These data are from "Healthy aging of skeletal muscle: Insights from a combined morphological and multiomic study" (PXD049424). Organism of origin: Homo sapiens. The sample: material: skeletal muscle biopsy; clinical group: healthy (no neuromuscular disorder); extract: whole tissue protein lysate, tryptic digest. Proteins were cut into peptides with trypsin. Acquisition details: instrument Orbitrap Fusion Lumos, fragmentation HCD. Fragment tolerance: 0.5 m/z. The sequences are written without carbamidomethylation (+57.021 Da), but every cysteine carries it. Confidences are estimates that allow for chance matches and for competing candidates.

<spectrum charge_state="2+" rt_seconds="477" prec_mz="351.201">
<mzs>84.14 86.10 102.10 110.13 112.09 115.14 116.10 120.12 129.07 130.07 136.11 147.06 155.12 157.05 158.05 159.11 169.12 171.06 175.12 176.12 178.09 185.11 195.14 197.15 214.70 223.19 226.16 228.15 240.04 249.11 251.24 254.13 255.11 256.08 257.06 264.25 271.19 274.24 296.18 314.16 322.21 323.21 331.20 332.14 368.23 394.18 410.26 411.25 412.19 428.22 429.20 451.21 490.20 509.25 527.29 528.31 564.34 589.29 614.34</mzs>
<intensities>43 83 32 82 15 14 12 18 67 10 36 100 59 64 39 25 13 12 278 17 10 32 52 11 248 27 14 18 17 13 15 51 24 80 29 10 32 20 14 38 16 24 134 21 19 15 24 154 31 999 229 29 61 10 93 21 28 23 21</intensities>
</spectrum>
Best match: SSVPGVR - fairly confident
Monoisotopic mass: 700.3868 Da; Matched intensity: 62%; Precursor neutral mass: 700.387 Da; Residues the ladder does not order: S2-V3, G5-R7
Matched peaks: 147.06 (a(2)), 175.12 (b(2) or y(1)), 214.70 (y(4)^2+), 314.16 (y(3)-NH3), 331.20 (y(3)), 411.25 (y(4)-NH3), 412.19 (y(4)-NH3 isotope), 428.22 (y(4)), 429.20 (y(4) isotope), 527.29 (y(5) or b(6)), 614.34 (y(6))